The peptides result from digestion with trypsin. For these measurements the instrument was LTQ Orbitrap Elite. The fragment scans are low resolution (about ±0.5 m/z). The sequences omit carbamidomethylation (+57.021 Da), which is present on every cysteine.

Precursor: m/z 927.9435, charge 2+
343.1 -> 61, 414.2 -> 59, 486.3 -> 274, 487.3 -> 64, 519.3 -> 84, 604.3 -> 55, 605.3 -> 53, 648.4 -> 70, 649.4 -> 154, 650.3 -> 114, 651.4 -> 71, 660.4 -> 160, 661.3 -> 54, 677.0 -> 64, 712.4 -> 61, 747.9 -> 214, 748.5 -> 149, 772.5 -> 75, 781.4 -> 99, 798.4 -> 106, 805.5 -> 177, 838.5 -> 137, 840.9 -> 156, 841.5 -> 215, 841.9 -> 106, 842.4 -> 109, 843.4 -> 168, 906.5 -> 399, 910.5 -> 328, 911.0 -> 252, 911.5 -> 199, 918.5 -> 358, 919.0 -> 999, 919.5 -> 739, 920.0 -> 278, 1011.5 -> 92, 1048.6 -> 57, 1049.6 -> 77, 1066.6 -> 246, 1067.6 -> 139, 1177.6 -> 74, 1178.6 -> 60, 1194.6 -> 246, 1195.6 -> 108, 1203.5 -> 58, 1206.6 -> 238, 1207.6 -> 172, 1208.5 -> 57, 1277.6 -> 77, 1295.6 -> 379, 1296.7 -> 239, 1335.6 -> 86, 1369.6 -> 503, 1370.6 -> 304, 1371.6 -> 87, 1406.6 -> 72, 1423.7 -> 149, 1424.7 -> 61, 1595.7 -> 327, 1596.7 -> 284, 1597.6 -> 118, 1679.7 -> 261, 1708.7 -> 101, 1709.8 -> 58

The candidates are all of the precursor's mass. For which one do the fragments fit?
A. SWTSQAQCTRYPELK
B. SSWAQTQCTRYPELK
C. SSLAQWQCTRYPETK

B = SSWAQTQCTRYPELK. The number of matched b and y ions is 12 for A, 18 for B and 4 for C.

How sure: secure
Fragment annotation: 343.1 (b3-H2O), 414.2 (b4-H2O), 486.3 (y4), 487.3 (y4 isotope), 648.4 (y10++), 649.4 (y5), 661.3 (b6), 712.4 (y11++), 747.9 (y12++), 798.4 (b13++), 805.5 (y6), 840.9 (y13++), 906.5 (y7), 919.0 (p-H2O++), 1048.6 (y8-H2O), 1049.6 (y8-NH3), 1066.6 (y8), 1067.6 (y8 isotope), 1177.6 (y9-NH3), 1194.6 (y9), 1195.6 (y9 isotope), 1206.6 (b10), 1207.6 (b10 isotope), 1277.6 (y10-H2O), 1295.6 (y10), 1296.7 (y10 isotope), 1369.6 (b11), 1370.6 (b11 isotope), 1406.6 (y11-NH3), 1423.7 (y11), 1424.7 (y11 isotope), 1595.7 (b13), 1596.7 (b13 isotope), 1708.7 (b14), 1709.8 (b14 isotope)